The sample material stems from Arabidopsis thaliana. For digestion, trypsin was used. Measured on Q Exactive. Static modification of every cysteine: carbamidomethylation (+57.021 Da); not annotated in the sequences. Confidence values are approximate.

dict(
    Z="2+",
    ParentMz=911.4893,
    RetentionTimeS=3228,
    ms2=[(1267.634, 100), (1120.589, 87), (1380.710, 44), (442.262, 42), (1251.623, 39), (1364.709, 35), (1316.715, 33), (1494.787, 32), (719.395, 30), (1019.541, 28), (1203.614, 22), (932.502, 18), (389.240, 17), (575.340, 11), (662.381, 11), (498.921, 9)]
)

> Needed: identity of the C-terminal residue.
The residue is lysine (K).

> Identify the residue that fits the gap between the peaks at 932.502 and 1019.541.
A difference of 87.039 is observed; it matches serine (S), residue mass 87.032.

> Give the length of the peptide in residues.
Its length is 17 residues.

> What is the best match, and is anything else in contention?
- NTLLIM[Oxidation]TSNVGSSVIEK (99%)

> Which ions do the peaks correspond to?
389.240 (y3) | 442.262 (b4) | 575.340 (y5) | 662.381 (y6) | 719.395 (y7) | 932.502 (y9) | 1019.541 (y10) | 1120.589 (y11) | 1267.634 (y12) | 1316.715 (y13-CH4SO) | 1380.710 (y13)

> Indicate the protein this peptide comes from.
Chaperone protein ClpC1, chloroplastic (CLPC1, Q9FI56), residues 751 to 767; it is shared, with other genes numbering 4.

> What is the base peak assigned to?
Ion: y12. m/z: 1267.634. Corresponds to the last 12 residues (MTSNVGSSVIEK), charge 1+.

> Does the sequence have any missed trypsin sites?
Count: 0.